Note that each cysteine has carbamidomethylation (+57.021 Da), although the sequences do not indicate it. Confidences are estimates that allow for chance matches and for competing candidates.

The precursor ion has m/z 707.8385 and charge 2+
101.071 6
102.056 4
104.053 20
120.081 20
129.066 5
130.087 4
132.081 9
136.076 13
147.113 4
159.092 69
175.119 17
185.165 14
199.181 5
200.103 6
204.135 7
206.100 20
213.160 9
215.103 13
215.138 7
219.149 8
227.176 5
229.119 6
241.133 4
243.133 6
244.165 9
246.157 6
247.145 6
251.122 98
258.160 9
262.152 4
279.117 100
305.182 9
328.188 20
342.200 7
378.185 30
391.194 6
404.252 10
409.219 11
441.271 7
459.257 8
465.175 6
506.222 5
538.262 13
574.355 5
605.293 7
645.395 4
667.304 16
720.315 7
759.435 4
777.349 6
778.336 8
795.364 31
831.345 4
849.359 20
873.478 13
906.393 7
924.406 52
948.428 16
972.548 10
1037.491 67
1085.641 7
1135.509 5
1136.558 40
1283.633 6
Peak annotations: b2 at 279.117, a2 at 251.122, y8 at 1037.491, y7 at 924.406, y9 at 1136.558, y6 at 795.364, b3 at 378.185, immonium F at 120.081, immonium M at 104.053, y1 at 175.119, y5 at 667.304, int(VL-CO) at 185.165, y4 at 538.262, immonium Y at 136.076, y3 at 409.219, int(VL) at 213.160, int(FV-CO) at 219.149, y6-NH3 at 778.336, int(VLE) at 342.200, y7-H2O at 906.393, int(LE-CO) at 215.138, y10 at 1283.633, y6-H2O at 777.349, y2 at 246.157, int(FV) at 247.145, int(LE) at 243.133, immonium Q at 101.071, immonium E at 102.056
Top candidate: MFVLEQEEYAR - very high
Modifications: none; Error: +1.8 ppm; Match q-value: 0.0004; Measured neutral mass: 1413.662 Da; Specificity: one end was not made by the enzyme; Stretches of unproven order: none

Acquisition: Cleavage enzyme: trypsin. Fragmentation by HCD.